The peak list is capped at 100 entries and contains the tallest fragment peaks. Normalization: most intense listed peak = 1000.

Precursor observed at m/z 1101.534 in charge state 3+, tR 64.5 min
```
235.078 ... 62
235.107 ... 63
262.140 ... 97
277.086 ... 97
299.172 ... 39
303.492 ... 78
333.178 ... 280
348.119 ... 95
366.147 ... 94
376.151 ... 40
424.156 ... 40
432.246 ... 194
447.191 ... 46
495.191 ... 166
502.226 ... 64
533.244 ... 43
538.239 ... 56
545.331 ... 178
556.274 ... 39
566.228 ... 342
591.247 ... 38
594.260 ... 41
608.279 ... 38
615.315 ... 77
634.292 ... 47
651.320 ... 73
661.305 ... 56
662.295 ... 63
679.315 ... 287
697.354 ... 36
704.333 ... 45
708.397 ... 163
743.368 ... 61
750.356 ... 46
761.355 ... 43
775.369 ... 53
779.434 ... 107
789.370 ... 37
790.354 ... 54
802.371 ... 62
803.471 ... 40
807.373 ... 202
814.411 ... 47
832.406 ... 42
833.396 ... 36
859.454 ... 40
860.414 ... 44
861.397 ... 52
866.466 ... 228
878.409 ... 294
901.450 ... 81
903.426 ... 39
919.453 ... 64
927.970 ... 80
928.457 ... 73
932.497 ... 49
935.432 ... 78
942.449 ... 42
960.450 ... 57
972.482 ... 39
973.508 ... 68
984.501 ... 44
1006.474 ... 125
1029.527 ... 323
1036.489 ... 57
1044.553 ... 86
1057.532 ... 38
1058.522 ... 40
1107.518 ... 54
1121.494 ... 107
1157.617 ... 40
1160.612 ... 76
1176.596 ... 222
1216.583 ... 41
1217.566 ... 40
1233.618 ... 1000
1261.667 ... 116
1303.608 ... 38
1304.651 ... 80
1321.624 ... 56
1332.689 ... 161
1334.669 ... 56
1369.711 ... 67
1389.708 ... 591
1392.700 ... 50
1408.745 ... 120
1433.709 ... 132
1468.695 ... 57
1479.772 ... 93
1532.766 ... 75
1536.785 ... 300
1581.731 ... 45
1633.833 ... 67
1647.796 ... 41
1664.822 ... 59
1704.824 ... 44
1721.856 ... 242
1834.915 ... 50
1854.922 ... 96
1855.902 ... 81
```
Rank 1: AFM(ox)EALQAGADISM(ox)IGQFGVGFYSAYLVADK
Match confidence: 99%
PTMs: oxidation on M3 and oxidation on M14 | Explained intensity: 66% | Cleavages seen: 25 of 30 | Observed mass: 3301.580 Da | Order not fixed by the main ion series: A1-M3, I12-S13, M14-I15, D30-K31
Annotated peaks:
1233.62 y11
1389.71 y13
566.23 b5
1029.53 y9
1536.79 y14
878.41 b8
679.32 b6
333.18 y3
1721.86 y16
866.47 y8
1176.60 y10
807.37 b7
432.25 y4
545.33 y5
495.19 b4
708.40 y6
1332.69 y12
1006.47 b10
779.43 y7
1121.49 b11
277.09 int(M(ox)E)
262.14 y2
366.15 b3
935.43 b9
615.32 b6-CH4SO
651.32 a6
235.11 int(AY)
1664.82 y15
1321.62 b13
661.31 b6-H2O
790.35 b7-NH3
814.41 b8-CH4SO
1581.73 b15
1704.82 y16-NH3
1216.58 b12-H2O
1647.80 y15-NH3
424.16 int(FM(ox)E)
1217.57 b12-NH3
299.17 int(IGQ)
1303.61 b13-H2O
789.37 b7-H2O

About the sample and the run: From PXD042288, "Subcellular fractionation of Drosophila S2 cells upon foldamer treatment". The sample was prepared from Drosophila melanogaster. Sample conditions: material: cultured cells; medium: Schneider's Drosophila medium; time: 48 h. Digestion of the proteins employed trypsin. Acquisition: HCD on Q Exactive HF.